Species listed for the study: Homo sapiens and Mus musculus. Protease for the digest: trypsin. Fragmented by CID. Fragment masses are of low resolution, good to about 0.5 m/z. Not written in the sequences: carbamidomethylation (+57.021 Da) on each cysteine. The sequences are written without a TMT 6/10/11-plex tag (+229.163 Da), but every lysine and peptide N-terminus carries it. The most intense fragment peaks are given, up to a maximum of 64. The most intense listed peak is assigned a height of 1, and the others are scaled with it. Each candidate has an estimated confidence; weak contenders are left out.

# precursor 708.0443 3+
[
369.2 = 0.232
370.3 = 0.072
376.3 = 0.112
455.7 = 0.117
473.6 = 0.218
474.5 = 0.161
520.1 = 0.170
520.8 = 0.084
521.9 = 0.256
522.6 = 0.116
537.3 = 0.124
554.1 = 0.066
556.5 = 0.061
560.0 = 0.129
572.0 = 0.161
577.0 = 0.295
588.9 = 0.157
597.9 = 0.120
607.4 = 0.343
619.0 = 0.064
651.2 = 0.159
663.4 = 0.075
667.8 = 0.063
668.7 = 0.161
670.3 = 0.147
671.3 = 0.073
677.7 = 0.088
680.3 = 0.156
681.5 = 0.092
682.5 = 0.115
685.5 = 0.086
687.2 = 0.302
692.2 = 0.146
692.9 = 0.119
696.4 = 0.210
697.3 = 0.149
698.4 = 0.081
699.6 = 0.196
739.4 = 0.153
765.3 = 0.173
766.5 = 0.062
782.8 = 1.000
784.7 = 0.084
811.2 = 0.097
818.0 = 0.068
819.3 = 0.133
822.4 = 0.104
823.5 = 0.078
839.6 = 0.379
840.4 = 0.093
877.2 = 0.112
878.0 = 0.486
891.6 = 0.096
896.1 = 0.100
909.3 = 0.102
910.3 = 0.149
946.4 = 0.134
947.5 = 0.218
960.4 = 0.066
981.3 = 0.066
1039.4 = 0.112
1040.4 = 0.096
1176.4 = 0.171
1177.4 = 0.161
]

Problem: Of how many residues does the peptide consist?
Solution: Peptide length = 19 residues.

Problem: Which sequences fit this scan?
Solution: AAAIGWM[Oxidation]PVASGPMPAPPR
Estimated confidence: 0.99
Runners-up: none in contention

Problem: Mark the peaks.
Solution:
b10++ 607.4
y3+ 369.2
y7+ 765.3
y12+ 1176.4
b9++ 572.0
y6-NH3+ or b11++ 651.2
y12++ 588.9
b7+ 946.4
y5+ 537.3
y9++ 455.7
y8+ 822.4
y9+ 909.3
y3+ M+1 370.3
y7+ M+1 766.5
b4+ 556.5